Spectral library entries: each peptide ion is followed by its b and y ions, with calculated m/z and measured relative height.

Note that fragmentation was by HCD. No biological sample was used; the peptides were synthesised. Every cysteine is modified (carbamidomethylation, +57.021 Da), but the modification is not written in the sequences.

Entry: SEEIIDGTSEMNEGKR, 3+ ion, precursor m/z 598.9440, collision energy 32
175.1190/14 <y1>
217.0819/100 <b2>
302.1641/1 <y5^2>
303.2139/2 <y2>
346.1245/71 <b3>
360.2354/13 <y3>
367.6843/3 <y6^2>
432.2056/4 <y7^2>
459.2086/14 <b4>
475.7216/13 <y8^2>
489.2780/7 <y4>
526.2455/9 <y9^2>
554.7562/54 <y10^2>
572.2926/1 <b5>
603.3209/12 <y5>
612.2697/74 <y11^2>
668.8117/73 <y12^2>
725.3538/22 <y13^2>
734.3614/26 <y6>
789.8751/22 <y14^2>
845.3887/3 <b8>
854.3964/1 <y15^2>
863.4040/18 <y7>
932.4207/2 <b9>
950.4360/36 <y8>
1051.4836/9 <y9>
1108.5051/22 <y10>
1223.5321/34 <y11>
1336.6162/7 <y12>

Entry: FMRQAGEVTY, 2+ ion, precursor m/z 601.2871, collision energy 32
182.0812/32 <y1>
279.1162/1 <b2>
283.1288/35 <y2>
346.1709/1 <b6^2>
382.1973/1 <y3>
410.6922/8 <b7^2>
435.2173/5 <b3>
460.2263/1 <b8^2>
510.7502/7 <b9^2>
563.2759/3 <b4>
634.3130/5 <b5>
691.3344/9 <b6>
820.3770/100 <b7>
919.4454/33 <b8>
923.4581/3 <y8>
1020.4931/8 <b9>

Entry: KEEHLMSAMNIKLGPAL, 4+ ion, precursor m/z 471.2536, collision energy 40
132.1019/100 <y1>
203.1390/8 <y2>
258.1448/5 <b2>
262.6268/5 <b4^2>
300.1918/6 <y3>
319.1689/11 <b5^2>
357.2133/5 <y4>
384.6891/8 <b6^2>
387.1874/2 <b3>
428.2051/10 <b7^2>
463.7237/16 <b8^2>
470.2973/2 <y5>
524.2463/38 <b4>
528.2742/2 <b14^3>
529.2439/6 <b9^2>
586.2654/15 <b10^2>
598.3923/9 <y6>
637.3304/20 <b5>
642.8074/4 <b11^2>
768.3709/7 <b6>
855.4029/4 <b7>
926.4400/12 <b8>
1057.4805/6 <b9>
1171.5234/8 <b10>

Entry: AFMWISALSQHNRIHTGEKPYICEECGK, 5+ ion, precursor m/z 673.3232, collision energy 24
147.1128/3 <y1>
204.1343/5 <y2>
219.1128/100 <b2>
350.1533/26 <b3>
364.1649/3 <y3>
493.2075/2 <y4>
536.2326/11 <b4>
578.2441/6 <y9^2>
649.3167/6 <b5>
697.6631/3 <y17^3>
743.3494/7 <y18^3>
786.0356/3 <y19^3>
807.3858/3 <b7>
815.0462/11 <y20^3>
852.7409/5 <y21^3>
876.4200/5 <y22^3>
905.4306/36 <y23^3>
943.1253/15 <y24^3>
1005.1517/3 <y25^3>
1155.4810/2 <y9>

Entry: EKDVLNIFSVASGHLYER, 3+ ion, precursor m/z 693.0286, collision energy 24
175.1190/6 <y1>
258.1448/8 <b2>
359.1876/3 <y5^2>
373.1718/10 <b3>
387.6983/3 <y6^2>
431.2143/8 <y7^2>
466.7329/9 <y8^2>
467.2249/9 <y3>
472.2402/5 <b4>
516.2671/3 <y9^2>
559.7831/12 <y10^2>
580.3090/10 <y4>
585.3243/3 <b5>
633.3173/26 <y11^2>
689.8593/12 <y12^2>
699.3672/3 <b6>
717.3679/7 <y5>
746.8808/45 <y13^2>
774.3893/17 <y6>
803.4229/63 <y14^2>
805.9305/3 <b15^2>
812.4512/9 <b7>
852.9570/20 <y15^2>
861.4213/21 <y7>
910.4705/100 <y16^2>
932.4584/22 <y8>
951.9835/8 <b17^2>
1031.5269/4 <y9>
1118.5588/10 <y10>
1265.6273/8 <y11>

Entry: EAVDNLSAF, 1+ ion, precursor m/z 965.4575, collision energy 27
166.0863/4 <y1>
201.0870/21 <b2>
237.1234/5 <y2>
300.1554/12 <b3>
324.1554/9 <y3>
415.1823/21 <b4>
437.2395/6 <y4>
529.2253/47 <b5>
551.2824/6 <y5>
642.3093/100 <b6>
729.3414/32 <b7>
800.3785/25 <b8>